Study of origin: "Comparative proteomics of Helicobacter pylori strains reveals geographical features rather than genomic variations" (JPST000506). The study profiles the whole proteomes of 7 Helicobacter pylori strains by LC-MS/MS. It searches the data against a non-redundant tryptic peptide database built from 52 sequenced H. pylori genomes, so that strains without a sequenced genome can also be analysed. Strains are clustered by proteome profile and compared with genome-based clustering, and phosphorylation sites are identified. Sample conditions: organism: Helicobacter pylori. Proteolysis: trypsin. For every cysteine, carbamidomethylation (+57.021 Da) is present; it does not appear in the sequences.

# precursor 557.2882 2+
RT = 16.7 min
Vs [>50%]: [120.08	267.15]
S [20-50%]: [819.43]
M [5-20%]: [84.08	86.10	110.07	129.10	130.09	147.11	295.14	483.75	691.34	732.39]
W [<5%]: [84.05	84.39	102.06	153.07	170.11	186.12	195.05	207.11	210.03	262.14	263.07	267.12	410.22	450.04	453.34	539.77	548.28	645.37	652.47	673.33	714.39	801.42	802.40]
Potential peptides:
* FFSSNRLDK (0.99)
Mods: none | Elemental formula: C50H76N14O15 | Precursor error: +0.3 ppm | Share of listed intensity explained: 86% | From protein: Plasminogen-binding protein PgbB (pgbB, O25534) | Position in protein: 360-368 | Protein's organism: Helicobacter pylori | Order not shown by the fragments: N5-L7
Fragment ions: 147.11 is y1 | 262.14 is y2 | 645.37 is y5 | 732.39 is y6 | 819.43 is y7 | 410.22 is y7^2 | 483.75 is y8^2 | 295.14 is b2 | 129.10 is y1-H2O | 130.09 is y1-NH3 | 714.39 is y6-H2O | 801.42 is y7-H2O | 802.40 is y7-NH3 | 267.15 is a2 | 548.28 is parent-H2O^2 | 84.08 is imm K-NH3 | 86.10 is imm L/I | 120.08 is imm F